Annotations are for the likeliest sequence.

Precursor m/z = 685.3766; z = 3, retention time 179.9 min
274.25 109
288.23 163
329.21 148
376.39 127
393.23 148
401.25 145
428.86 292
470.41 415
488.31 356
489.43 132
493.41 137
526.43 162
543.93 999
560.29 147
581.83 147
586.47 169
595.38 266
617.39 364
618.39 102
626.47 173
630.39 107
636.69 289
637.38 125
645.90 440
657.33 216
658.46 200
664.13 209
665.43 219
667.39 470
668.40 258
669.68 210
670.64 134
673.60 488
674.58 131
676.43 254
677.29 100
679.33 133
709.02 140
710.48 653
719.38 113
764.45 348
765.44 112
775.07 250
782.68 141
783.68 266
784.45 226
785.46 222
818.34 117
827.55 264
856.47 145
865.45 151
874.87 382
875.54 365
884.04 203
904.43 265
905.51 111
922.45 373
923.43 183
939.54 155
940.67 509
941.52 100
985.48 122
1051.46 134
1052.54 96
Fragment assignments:
288.23 → y2
329.21 → b1
401.25 → y3
488.31 → y4
489.43 → y4 13C
586.47 → b9-18^2+
595.38 → b9^2+
617.39 → y5
618.39 → y5 13C
645.90 → b10^2+
657.33 → b4
710.48 → b11-18^2+
719.38 → b11^2+
764.45 → y6
765.44 → y6 13C
775.07 → b12-18^2+
827.55 → b13^2+
856.47 → b6
865.45 → y7
874.87 → b14-18^2+
884.04 → b14^2+
922.45 → y8
923.43 → y8 13C
940.67 → b15^2+
985.48 → b7
Shortlist:
- [+229.1629]-VQSLQAT[+27.9949]FGTFESILR - strong
Modifications: a TMT 6/10/11-plex tag on the N-terminus and formylation on T7 | Elemental formula: C90[13C]4H149N22[15N]O28 | Calculated monoisotopic mass: 2053.1047 Da | Backbone bonds with an ion: 12 of 15 | Protein: Cytoskeleton-associated protein 4 (CKAP4, Q07065) | Taxon: Homo sapiens | Order not fixed by the main ion series: Q2-L4, Q5-A6

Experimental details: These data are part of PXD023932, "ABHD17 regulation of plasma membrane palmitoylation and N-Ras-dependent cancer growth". The sample material stems from Homo sapiens. The sample: strain: OCI-AML3; material: cells. Digestion enzyme: trypsin. Peptides were fragmented with CID. Fragment m/z values are accurate only to about 0.5.